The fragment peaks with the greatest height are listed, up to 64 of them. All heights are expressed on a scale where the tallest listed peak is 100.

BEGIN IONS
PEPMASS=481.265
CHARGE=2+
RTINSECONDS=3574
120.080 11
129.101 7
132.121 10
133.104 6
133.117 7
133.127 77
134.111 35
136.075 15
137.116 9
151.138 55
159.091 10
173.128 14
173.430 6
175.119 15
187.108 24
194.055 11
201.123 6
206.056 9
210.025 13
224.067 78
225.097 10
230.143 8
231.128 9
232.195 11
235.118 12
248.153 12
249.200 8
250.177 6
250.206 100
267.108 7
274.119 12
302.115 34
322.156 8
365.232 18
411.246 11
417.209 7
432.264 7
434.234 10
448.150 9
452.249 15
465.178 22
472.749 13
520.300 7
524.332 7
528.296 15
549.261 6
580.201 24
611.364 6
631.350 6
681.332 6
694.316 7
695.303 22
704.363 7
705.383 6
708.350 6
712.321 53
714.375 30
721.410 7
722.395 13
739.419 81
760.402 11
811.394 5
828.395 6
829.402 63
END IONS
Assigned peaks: 151.138 is y1 +K(+4.03) | 250.206 is y2 +V | 365.232 is y3 +D | 528.296 is y4 +Y | 714.375 is y5 +W | 829.402 is y6 +D | 248.153 is b2 +K(+4.03)D | 434.234 is b3 +W | 712.321 is b5 +YD | 811.394 is b6 +V | 133.127 is y1-H2O | 134.111 is y1-NH3 | 232.195 is y2-H2O | 230.143 is b2-H2O | 231.128 is b2-NH3 | 417.209 is b3-NH3 | 694.316 is b5-H2O | 695.303 is b5-NH3 | 472.749 is precursor-NH3 2+ | 274.119 is internal DW-CO | 302.115 is internal DW | 465.178 is internal DWY | 580.201 is internal DWYD | 136.075 is imm(Y) | 159.091 is imm(W)
Putative peptide: K(+4.03)DWYDVK(+4.03) [99%]
Mods: a SILAC label on K1 and a SILAC label on K7 | Intensity explained: 58% | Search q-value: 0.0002 | Source protein: Small ribosomal subunit protein eS1 (RPS3A, P61247) | Protein's organism: Homo sapiens

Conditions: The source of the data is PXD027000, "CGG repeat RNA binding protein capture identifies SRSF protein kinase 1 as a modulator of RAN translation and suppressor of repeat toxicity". Sample species: Homo sapiens. Triplex SILAC HEK293T, PP7-tagged RNA baits captured with PCP-3xFLAG on M2 FLAG beads; on-bead DTT reduction and trypsin digestion; 50 cm PepMap C18 nano-LC, 180 min gradient; Orbitrap Fusion. The sample: strain: HEK293T; material: cells; extract: FLAG pull-down of PP7-tagged RNA. Proteins were cut into peptides with trypsin. For these measurements the instrument was Orbitrap Fusion and fragmentation was done by HCD.